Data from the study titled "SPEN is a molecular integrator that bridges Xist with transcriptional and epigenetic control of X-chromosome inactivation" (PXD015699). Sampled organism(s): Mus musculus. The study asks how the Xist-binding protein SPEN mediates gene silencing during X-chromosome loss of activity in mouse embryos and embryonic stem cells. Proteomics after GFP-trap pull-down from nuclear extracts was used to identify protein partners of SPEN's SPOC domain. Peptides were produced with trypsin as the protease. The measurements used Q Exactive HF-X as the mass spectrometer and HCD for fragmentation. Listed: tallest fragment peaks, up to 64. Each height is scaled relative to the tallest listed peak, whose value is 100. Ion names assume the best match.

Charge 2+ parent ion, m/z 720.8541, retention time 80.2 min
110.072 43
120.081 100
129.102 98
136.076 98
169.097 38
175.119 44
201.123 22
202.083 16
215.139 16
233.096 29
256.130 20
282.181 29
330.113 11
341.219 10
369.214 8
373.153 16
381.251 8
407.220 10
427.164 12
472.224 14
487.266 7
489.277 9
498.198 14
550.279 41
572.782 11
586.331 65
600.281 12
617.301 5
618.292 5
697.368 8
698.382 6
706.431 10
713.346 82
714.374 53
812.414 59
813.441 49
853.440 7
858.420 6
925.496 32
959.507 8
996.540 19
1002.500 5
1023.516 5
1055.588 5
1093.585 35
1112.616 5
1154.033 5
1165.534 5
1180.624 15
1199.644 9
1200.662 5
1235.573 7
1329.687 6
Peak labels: 175.12 (y(1)), 550.28 (y(4)), 713.35 (y(5)), 812.41 (y(6)), 925.50 (y(7)), 996.54 (y(8)), 1093.59 (y(9)), 1180.62 (y(10)), 330.11 (b(3)-H2O), 427.16 (b(4)-H2O), 498.20 (b(5)-H2O), 233.10 (a(2)), 169.10 (int. PA), 256.13 (int. SPA), 282.18 (int. PAL), 369.21 (int. SPAL), 381.25 (int. PALV), 120.08 (imm F), 136.08 (imm Y)
Assignment: EMSPALVYPFMR 99%
Precursor error: -0.3 ppm | Backbone bonds with an ion: 8 of 11 | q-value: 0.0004 | Source protein: DENN domain-containing protein 2C (Dennd2c, Q6P9P8) | Residues: 601-612 | Species: Mus musculus | Measured neutral mass: 1439.694 Da